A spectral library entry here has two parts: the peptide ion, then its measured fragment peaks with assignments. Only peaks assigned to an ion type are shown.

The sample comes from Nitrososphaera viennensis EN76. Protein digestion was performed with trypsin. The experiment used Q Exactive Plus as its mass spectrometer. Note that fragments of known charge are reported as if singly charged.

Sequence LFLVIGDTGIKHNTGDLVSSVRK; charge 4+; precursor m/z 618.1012
Mz 1997.077 Int 67 = y19 | Mz 1883.988 Int 71 = y18 | Mz 1711.937 Int 18 = y16 | Mz 1610.899 Int 10 = y15 | Mz 1440.792 Int 6 = y13 | Mz 1312.695 Int 16 = y12 | Mz 1175.642 Int 5 = y11 | Mz 1061.592 Int 3 = y10
Mz 990.044 Int 1 = y19-18(2+) | Mz 960.547 Int 9 = y9 | Mz 934.501 Int 3 = y18-17(2+)+i | Mz 933.992 Int 2 = y18-17(2+) | Mz 913.994 Int 2 = y17(2+) | Mz 903.523 Int 4 = y8 | Mz 788.498 Int 12 = y7 | Mz 675.415 Int 21 = y6
Mz 576.346 Int 49 = y5 | Mz 489.314 Int 6 = y4 | Mz 473.312 Int 4 = b4 | Mz 445.318 Int 2 = a4 | Mz 402.283 Int 2 = y3 | Mz 374.244 Int 28 = b3 | Mz 360.227 Int 5 = internal-FLV | Mz 326.244 Int 2 = internal-LVI
Mz 286.139 Int 4 = internal-IGD | Mz 274.104 Int 2 = internal-GDT | Mz 273.119 Int 8 = internal-NTG | Mz 261.160 Int 90 = b2 | Mz 233.165 Int 100 = a2 | Mz 213.160 Int 34 = internal-LV | Mz 185.165 Int 60 = internal-LV-28
Confidence: 0.99

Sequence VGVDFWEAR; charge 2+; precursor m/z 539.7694
Mz 979.463 Int 58 = y8 | Mz 922.439 Int 14 = y7 | Mz 823.372 Int 100 = y6 | Mz 708.349 Int 65 = y5 | Mz 561.278 Int 33 = y4 | Mz 375.198 Int 12 = y3 | Mz 371.191 Int 3 = b4 | Mz 272.123 Int 12 = internal-GVD
Mz 256.165 Int 4 = b3 | Mz 246.155 Int 27 = y2 | Mz 215.102 Int 2 = internal-VD | Mz 175.119 Int 20 = y1 | Mz 159.091 Int 5 = immonium W | Mz 157.097 Int 40 = b2 | Mz 129.102 Int 38 = a2 | Mz 120.081 Int 27 = immonium F
Mz 112.087 Int 2 = immonium R-17
Confidence: 0.99

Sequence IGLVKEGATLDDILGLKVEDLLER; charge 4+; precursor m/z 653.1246
Mz 1627.885 Int 84 = y14 | Mz 1512.864 Int 39 = y13 | Mz 1284.749 Int 70 = y11 | Mz 1212.657 Int 13 = b12 | Mz 1171.668 Int 75 = y10 | Mz 1114.640 Int 8 = y9 | Mz 1114.118 Int 7 = y20(2+) | Mz 1001.566 Int 60 = y8
Mz 985.545 Int 10 = y18(2+) | Mz 873.471 Int 100 = y7 | Mz 869.508 Int 40 = b9 | Mz 851.503 Int 21 = b9-18 | Mz 774.397 Int 64 = y6 | Mz 768.457 Int 8 = b8 | Mz 699.414 Int 10 = y12(2+) | Mz 645.359 Int 8 = y5
Mz 586.334 Int 42 = y10(2+) | Mz 530.329 Int 53 = y4 | Mz 501.282 Int 14 = y8(2+) | Mz 426.255 Int 9 = b9-18(2+) | Mz 344.145 Int 22 = internal-LDD | Mz 284.197 Int 42 = b3 | Mz 270.181 Int 11 = internal-GLV | Mz 229.118 Int 19 = internal-LD
Mz 201.124 Int 7 = internal-LD-28
Confidence: 0.99

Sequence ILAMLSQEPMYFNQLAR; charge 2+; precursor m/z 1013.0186
Mz 1596.777 Int 18 = y13 | Mz 1483.703 Int 75 = y12 | Mz 1396.650 Int 8 = y11 | Mz 1268.613 Int 29 = y10 | Mz 1139.564 Int 100 = y9 | Mz 601.339 Int 8 = y5 | Mz 429.252 Int 12 = b4 | Mz 401.260 Int 8 = a4
Mz 316.169 Int 15 = internal-LAM | Mz 298.212 Int 56 = b3 | Mz 227.175 Int 24 = b2 | Mz 203.085 Int 7 = internal-AM | Mz 199.180 Int 7 = a2
Confidence: 0.99

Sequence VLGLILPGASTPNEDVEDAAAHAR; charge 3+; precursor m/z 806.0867
Mz 1920.905 Int 15 = y19 | Mz 1807.821 Int 100 = y18 | Mz 1790.805 Int 8 = y18-17 | Mz 1710.771 Int 2 = y17 | Mz 1582.720 Int 9 = y15 | Mz 1495.677 Int 10 = y14 | Mz 1394.630 Int 83 = y13 | Mz 1377.601 Int 2 = y13-17
Mz 1297.581 Int 3 = y12 | Mz 1183.528 Int 2 = y11 | Mz 1054.490 Int 10 = y10 | Mz 939.464 Int 10 = y9 | Mz 895.413 Int 4 = y18-18(2+) | Mz 840.397 Int 12 = y8 | Mz 711.353 Int 7 = y7 | Mz 609.432 Int 4 = b6
Mz 596.326 Int 16 = y6 | Mz 581.438 Int 3 = a6 | Mz 525.290 Int 5 = y5 | Mz 496.349 Int 27 = b5 | Mz 468.355 Int 14 = a5 | Mz 456.173 Int 3 = internal-PNED | Mz 454.252 Int 7 = y4 | Mz 414.198 Int 8 = internal-PGAST
Mz 397.281 Int 22 = internal-LGLI | Mz 383.265 Int 29 = b4 | Mz 383.216 Int 5 = y3 | Mz 355.270 Int 22 = a4 | Mz 341.147 Int 2 = internal-PNE | Mz 339.202 Int 2 = internal-LPGA | Mz 313.151 Int 5 = internal-TPN | Mz 295.141 Int 5 = internal-TPN-18
Mz 284.197 Int 30 = internal-LGL | Mz 270.181 Int 30 = b3 | Mz 246.156 Int 4 = y2 | Mz 227.175 Int 4 = internal-LI | Mz 226.119 Int 12 = internal-PGA | Mz 213.160 Int 13 = b2 | Mz 199.181 Int 2 = internal-LI-28 | Mz 185.165 Int 13 = a2
Mz 175.119 Int 4 = y1 | Mz 171.113 Int 2 = internal-LG
Confidence: 0.99